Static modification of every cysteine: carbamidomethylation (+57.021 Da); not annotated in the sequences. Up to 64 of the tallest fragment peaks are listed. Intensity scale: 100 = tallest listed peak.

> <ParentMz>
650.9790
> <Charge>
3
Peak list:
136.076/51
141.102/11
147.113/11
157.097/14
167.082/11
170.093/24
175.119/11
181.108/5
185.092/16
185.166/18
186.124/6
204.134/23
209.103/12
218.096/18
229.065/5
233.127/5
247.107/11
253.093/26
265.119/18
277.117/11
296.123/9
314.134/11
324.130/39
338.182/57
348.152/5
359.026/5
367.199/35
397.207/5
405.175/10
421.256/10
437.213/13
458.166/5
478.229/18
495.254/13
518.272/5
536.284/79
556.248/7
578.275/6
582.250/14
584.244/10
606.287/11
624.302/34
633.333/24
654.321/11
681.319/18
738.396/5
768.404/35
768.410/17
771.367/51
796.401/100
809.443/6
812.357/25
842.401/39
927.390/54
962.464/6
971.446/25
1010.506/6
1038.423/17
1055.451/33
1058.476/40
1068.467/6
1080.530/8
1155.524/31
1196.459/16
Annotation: 136.076 imm(Y), 147.113 y1, 157.097 PS-CO internal, 167.082 PS-H2O internal, 181.108 AH-CO internal, 185.092 PS internal, 185.166 a2, 186.124 y2-H2O, 204.134 y2, 209.103 AH internal, 253.093 HD internal, 277.117 FE internal, 296.123 PSE-H2O internal, 314.134 PSE internal, 324.130 AHD internal, 367.199 y3, 405.175 FEQ internal, 421.256 b4, 437.213 IAHD internal, 478.229 y4-NH3, 495.254 y4, 518.272 b5-H2O, 536.284 b5, 578.275 y10^2+, 606.287 y5-H2O, 624.302 y5, 633.333 b6, 768.404 a7, 771.367 y6, 796.401 b7, 842.401 y7, 962.464 b9-H2O, 971.446 y8, 1058.476 y9, 1155.524 y10
Rank 1: VIAHDPYPSEAFEQYGK, 0.99
Mods: none | Chemical formula: C90H127N21O28 | Monoisotopic mass: 1949.9159 Da | Precursor error: -0.4 ppm | Backbone bonds with an ion: 13 of 16 | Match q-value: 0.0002 | Protein's organism: Verticillium dahliae | Order taken from the database: V1-H4

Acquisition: The sample was obtained from Verticillium dahliae JR2. Mycelium grown 72 h in potato dextrose medium; lysate GFP-Trap pull-down, glycine elution, chloroform-methanol precipitation, RapiGest, trypsin digestion, StageTip cleanup; nanoLC on PepMap C18 50 cm column, Q Exactive HF, HCD, label-free quantification. The sample: strain: JR2; material: mycelium; medium: potato dextrose medium; time: 72 h growth; extract: GFP-Trap affinity pull-down. The digest was prepared with trypsin. Acquired on Q Exactive HF. The software merged each recognised isotope cluster into one peak at charge 1.